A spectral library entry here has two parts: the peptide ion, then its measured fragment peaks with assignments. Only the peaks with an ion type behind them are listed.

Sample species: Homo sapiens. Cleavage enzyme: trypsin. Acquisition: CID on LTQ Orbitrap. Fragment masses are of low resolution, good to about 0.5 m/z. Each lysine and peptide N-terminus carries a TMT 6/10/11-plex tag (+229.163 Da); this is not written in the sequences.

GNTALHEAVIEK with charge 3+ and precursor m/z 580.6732
376.25   21 <y1>
377.26   2 <y1 iso1>
412.36   21 <b6++>
476.86   52 <b7++>
487.20   2 <y2-H2O>
505.29   38 <y2>
506.42   7 <y2 iso1>
512.43   100 <b8++>
527.82   7 <y7++>
561.93   100 <b9++>
573.26   3 <b4>
574.76   11 <parent-H2O+++>
618.59   98 <b10++ or y3>
683.29   13 <b11++>
686.32   15 <b5>
687.34   5 <b5 iso1>
717.31   20 <y4>
718.46   9 <y4 iso1>
788.40   16 <y5>
789.35   7 <y5 iso1>
823.53   3 <b6>
917.53   7 <y6>
918.63   3 <y6 iso1>
Conf.: 99%

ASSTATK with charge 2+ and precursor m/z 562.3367
301.37   16 <b1>
360.03   19 <a2>
376.25   38 <y1>
388.11   21 <b2>
475.06   21 <b3>
477.25   13 <y2>
548.46   45 <y3>
553.23   100 <parent-H2O++>
576.33   7 <b4>
629.19   8 <b5-H2O>
647.34   39 <b5>
649.25   26 <y4>
719.30   17 <y5-NH3>
823.20   44 <y6>
824.28   2 <y6 iso1>
Conf.: 98%